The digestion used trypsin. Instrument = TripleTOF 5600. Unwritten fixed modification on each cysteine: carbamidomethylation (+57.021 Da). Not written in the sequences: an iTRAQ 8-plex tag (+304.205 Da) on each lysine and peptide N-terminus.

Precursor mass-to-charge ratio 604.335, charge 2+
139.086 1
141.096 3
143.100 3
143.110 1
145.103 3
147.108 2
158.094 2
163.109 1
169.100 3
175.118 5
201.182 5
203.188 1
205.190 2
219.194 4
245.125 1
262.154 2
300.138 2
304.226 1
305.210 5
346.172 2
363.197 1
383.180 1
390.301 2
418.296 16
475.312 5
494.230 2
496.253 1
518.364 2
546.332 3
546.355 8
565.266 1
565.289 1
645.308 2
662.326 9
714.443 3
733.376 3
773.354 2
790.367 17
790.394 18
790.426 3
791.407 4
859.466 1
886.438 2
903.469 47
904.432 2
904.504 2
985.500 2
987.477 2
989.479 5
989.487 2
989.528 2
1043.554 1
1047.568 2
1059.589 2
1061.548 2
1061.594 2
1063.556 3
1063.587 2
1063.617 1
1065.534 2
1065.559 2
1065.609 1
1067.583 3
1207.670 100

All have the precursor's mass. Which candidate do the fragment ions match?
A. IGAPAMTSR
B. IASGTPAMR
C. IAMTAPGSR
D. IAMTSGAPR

Final answer: A, IGAPAMTSR. A count of matched b and y ions gives 12 for A, 3 for B, 4 for C and 3 for D.

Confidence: 99%
Interpreted peaks: 175.118 y1 +R, 262.154 y2 +S, 363.197 y3 +T, 494.230 y4 +M, 565.266 y5 +A, 662.326 y6 +P, 733.376 y7 +A, 790.394 y8 +G, 418.296 b1 +I, 475.312 b2 +G, 546.355 b3 +A, 714.443 b5 +PA, 158.094 y1-NH3, 245.125 y2-NH3, 346.172 y3-NH3, 645.308 y6-NH3, 773.354 y8-NH3, 390.301 a1, 518.364 a3, 1207.670 precursor, 300.138 int PAM, 305.210 whole tag